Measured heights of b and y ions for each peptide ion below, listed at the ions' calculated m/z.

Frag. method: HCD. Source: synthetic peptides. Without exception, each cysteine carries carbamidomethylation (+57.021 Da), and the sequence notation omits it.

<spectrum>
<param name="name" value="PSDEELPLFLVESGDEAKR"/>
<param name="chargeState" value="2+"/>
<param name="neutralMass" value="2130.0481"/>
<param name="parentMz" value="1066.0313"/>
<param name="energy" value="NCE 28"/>
<mass>1460.774 671.288 558.204 990.485 1103.569 891.417 429.162 300.119 1250.638 1028.494 1573.858 787.433 881.425 503.294 730.891 762.374 1141.578 1363.722 1702.901 175.119 675.342</mass>
<height>1000 340 290 170 170 150 140 130 130 100 100 70 70 60 60 60 50 50 50 40 40</height>
<assignment>"y13" "b6" "b5" "y9" "y10" "y8" "b4" "b3" "y11" "b9" "y14" "y14++" "b8" "y4" "y13++" "y7" "b10" "y12" "y15" "y1" "y6"</assignment>
</spectrum>

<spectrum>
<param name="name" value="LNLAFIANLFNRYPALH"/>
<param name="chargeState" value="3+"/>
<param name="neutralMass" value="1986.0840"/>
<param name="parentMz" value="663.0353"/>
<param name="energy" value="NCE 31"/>
<mass>228.134 156.077 788.425 823.944 824.454 341.218 658.349 714.891 880.486 437.251 269.161 1017.526 870.458 1315.691 412.255 622.830 1244.653 559.324 937.507 600.314 756.415 1130.611 565.809 340.198 509.267 857.488 1428.775</mass>
<height>1000 860 430 360 330 270 260 260 210 190 160 120 90 90 70 70 60 50 50 40 40 40 30 20 20 20 20</height>
<assignment>"b2" "y1" "y13++" "y14++" "b14++" "b3" "y11++" "y12++" "y15++" "y4" "y2" "y8" "y7" "y11" "b4" "y10++" "y10" "b5" "y16++" "y5" "y6" "y9" "y9++" "y3" "y8++" "b8" "y12"</assignment>
</spectrum>

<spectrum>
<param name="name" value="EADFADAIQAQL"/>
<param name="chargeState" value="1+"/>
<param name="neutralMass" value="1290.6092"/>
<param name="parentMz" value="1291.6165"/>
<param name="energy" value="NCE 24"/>
<mass>833.368 1032.463 720.284 961.426 1160.522 459.256 572.340 649.246 534.219 643.377 758.404 260.160 331.198 829.441 463.182 976.510 1091.537</mass>
<height>1000 810 650 510 410 340 180 120 100 60 60 50 50 40 30 30 20</height>
<assignment>"b8" "b10" "b7" "b9" "b11" "y4" "y5" "b6" "b5" "y6" "y7" "y2" "y3" "y8" "b4" "y9" "y10"</assignment>
</spectrum>

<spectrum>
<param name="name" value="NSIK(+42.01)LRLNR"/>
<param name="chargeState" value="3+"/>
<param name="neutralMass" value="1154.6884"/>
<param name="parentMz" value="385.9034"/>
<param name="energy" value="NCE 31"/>
<mass>421.272 336.219 477.814 521.330 175.119 279.677 402.246 202.082 289.162 867.541</mass>
<height>1000 410 410 400 120 90 80 40 40 20</height>
<assignment>"y6++" "y5++" "y7++" "y8++" "y1" "y4++" "y3" "b2" "y2" "b7"</assignment>
</spectrum>

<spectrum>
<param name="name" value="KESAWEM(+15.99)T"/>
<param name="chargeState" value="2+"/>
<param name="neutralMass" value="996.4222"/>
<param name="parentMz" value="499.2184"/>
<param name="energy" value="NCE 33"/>
<mass>731.336 120.066 267.101 602.293 416.214 258.145 345.177 396.144 301.650 878.371 366.172 439.689 582.223</mass>
<height>1000 978 859 826 500 283 185 152 141 141 76 54 54</height>
<assignment>"b6" "y1" "y2" "b5" "b4" "b2" "b3" "y3" "b5++" "b7" "b6++" "b7++" "y4"</assignment>
</spectrum>

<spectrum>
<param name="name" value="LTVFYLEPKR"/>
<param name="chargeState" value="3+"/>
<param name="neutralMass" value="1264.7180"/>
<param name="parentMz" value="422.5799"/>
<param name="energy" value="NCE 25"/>
<mass>476.766 526.300 805.457 576.824 642.393 403.232 400.267 529.309 215.139 952.525 175.119 200.637 321.700 624.339</mass>
<height>1000 780 490 470 470 410 360 330 310 270 60 60 50 20</height>
<assignment>"y7++" "y8++" "y6" "y9++" "y5" "y6++" "y3" "y4" "b2" "y7" "y1" "y3++" "y5++" "b5"</assignment>
</spectrum>

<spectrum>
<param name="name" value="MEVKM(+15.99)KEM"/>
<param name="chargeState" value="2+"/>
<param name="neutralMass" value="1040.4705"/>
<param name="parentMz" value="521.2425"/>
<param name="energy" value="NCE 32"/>
<mass>261.090 446.717 781.395 391.201 682.326 150.058 455.722 910.437 554.231 407.196 763.384 360.159 488.254 635.289 892.427 341.667 382.196 279.101</mass>
<height>1000 340 280 250 250 190 180 180 170 110 100 80 50 50 50 40 40 30</height>
<assignment>"b2" "b7++" "y6" "y6++" "y5" "y1" "y7++" "y7" "y4" "y3" "b6" "b3" "b4" "b5" "b7" "y5++" "b6++" "y2"</assignment>
</spectrum>

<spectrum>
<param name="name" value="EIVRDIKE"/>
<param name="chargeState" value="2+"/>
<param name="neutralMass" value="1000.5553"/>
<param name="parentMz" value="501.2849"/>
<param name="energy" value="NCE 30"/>
<mass>613.330 148.060 726.414 389.239 276.155 759.436 854.509 436.764 243.134 427.758 660.367 498.303 872.520 380.222 504.266</mass>
<height>1000 620 540 440 340 280 250 230 140 90 80 40 40 30 20</height>
<assignment>"b5" "y1" "b6" "y3" "y2" "y6" "b7" "y7++" "b2" "b7++" "y5" "b4" "y7" "y6++" "y4"</assignment>
</spectrum>

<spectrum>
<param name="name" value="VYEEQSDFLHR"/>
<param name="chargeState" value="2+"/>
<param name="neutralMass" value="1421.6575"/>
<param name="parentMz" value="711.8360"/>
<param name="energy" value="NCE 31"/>
<mass>1160.533 774.389 1031.490 902.448 263.139 572.330 662.302 312.178 175.119 580.770 687.357 392.182 425.262 516.249 521.224 649.283 1323.596 451.728 1248.553</mass>
<height>1000 820 730 620 610 440 390 360 320 310 310 190 170 100 100 90 90 60 30</height>
<assignment>"y9" "y6" "y8" "y7" "b2" "y4" "y10++" "y2" "y1" "y9++" "y5" "b3" "y3" "y8++" "b4" "b5" "y10" "y7++" "b10"</assignment>
</spectrum>

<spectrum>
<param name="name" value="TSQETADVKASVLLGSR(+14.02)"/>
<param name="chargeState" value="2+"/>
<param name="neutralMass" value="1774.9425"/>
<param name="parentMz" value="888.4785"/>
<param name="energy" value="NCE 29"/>
<mass>944.589 1043.657 816.494 1158.684 1229.721 665.888 745.457 1330.769 794.439 446.188 733.300 559.356 333.188 730.409 189.135 1031.500 1459.812 832.368 837.955 615.364 446.272 547.236 618.273 658.425 317.146 1118.532</mass>
<height>1000 780 750 670 590 480 460 390 370 290 290 200 190 190 170 170 170 140 140 90 70 70 70 70 60 60</height>
<assignment>"y9" "y10" "y8" "y11" "y12" "y13++" "y7" "y13" "y15++" "b4" "b7" "y5" "y3" "y14++" "y1" "b10" "y14" "b8" "y16++" "y12++" "y4" "b5" "b6" "y6" "b3" "b11"</assignment>
</spectrum>

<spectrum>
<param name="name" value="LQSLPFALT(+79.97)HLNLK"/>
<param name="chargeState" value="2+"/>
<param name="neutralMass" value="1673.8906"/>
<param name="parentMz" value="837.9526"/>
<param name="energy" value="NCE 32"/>
<mass>242.150 329.182 1233.639 617.323 624.383 1433.755 374.240 147.113 260.197 717.381 487.324 442.266 673.865 918.481</mass>
<height>1000 1000 960 470 260 190 130 120 110 110 70 60 60 60</height>
<assignment>"b2" "b3" "y10" "y10++" "y5" "y12" "y3" "y1" "y2" "y12++" "y4" "b4" "y11++" "y7"</assignment>
</spectrum>

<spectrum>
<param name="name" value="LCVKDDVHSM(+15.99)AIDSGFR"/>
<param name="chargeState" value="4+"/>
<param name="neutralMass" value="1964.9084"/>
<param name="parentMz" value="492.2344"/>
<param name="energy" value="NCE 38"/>
<mass>581.268 466.241 175.119 379.209 274.122 527.753 484.237 830.408 601.271 322.187 251.146 694.352 731.339 352.171 373.190 999.456</mass>
<height>1000 950 790 570 520 350 280 250 240 190 80 80 70 50 50 50</height>
<assignment>"y5" "y4" "y1" "y3" "b2" "b9++" "b8++" "b7" "b10++" "y2" "b4++" "y6" "b6" "b9+++" "b3" "y9"</assignment>
</spectrum>

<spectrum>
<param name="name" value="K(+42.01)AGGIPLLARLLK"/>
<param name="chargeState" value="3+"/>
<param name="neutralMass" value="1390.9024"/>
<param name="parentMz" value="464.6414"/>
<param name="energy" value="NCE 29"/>
<mass>462.324 923.640 713.503 469.277 575.887 600.419 611.406 242.150 826.587 147.113 566.330 299.171 283.668 356.193 679.414 566.864 357.255 529.382 260.197 510.322</mass>
<height>1000 470 420 390 370 260 220 200 150 120 110 100 80 80 80 60 30 30 20 20</height>
<assignment>"y8++" "y8" "y6" "b5" "y11++" "y5" "y12++" "b2" "y7" "y1" "b6" "b3" "b6++" "b4" "b7" "b11++" "y6++" "y4" "y2" "b10++"</assignment>
</spectrum>